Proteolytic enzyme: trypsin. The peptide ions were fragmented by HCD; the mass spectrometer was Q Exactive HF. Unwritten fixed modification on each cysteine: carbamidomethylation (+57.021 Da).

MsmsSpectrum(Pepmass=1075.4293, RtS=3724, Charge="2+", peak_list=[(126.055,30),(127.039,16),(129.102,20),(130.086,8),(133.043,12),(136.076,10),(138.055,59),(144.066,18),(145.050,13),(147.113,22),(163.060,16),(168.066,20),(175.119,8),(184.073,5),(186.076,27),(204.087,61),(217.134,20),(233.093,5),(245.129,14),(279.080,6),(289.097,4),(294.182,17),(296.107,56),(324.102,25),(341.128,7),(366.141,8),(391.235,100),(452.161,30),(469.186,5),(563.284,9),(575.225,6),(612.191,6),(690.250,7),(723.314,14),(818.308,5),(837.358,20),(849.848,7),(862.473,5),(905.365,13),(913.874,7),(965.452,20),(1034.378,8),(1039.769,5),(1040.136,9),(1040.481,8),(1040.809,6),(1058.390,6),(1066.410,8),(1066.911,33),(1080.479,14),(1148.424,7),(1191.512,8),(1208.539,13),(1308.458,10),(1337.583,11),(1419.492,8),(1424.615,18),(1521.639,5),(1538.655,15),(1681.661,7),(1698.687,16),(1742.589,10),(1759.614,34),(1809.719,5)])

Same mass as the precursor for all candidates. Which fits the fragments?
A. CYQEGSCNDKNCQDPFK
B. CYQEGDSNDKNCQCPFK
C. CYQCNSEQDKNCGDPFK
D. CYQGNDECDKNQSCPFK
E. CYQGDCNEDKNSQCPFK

Answer: C
Matched b and y ion counts: 9 for A, 9 for B, 19 for C, 9 for D and 9 for E.

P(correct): 0.99
Annotated peaks: 129.102 is y1-18; 130.086 is y1-17; 133.043 is a1; 136.076 is immonium Y; 147.113 is y1; 217.134 is int PF-28; 245.129 is int PF; 289.097 is int QC; 294.182 is y2; 296.107 is a2; 324.102 is b2; 391.235 is y3; 452.161 is b3; 563.284 is y5; 612.191 is b4; 723.314 is y6; 837.358 is y7; 849.848 is y14(2+); 905.365 is y15-17(2+); 913.874 is y15(2+); 965.452 is y8; 1066.410 is prec-18(2+); 1066.911 is prec-17(2+); 1080.479 is y9; 1191.512 is y10-17; 1208.539 is y10; 1337.583 is y11; 1424.615 is y12; 1521.639 is y13-17; 1538.655 is y13; 1681.661 is y14-17; 1698.687 is y14; 1742.589 is b14-17; 1759.614 is b14; 1809.719 is y15-17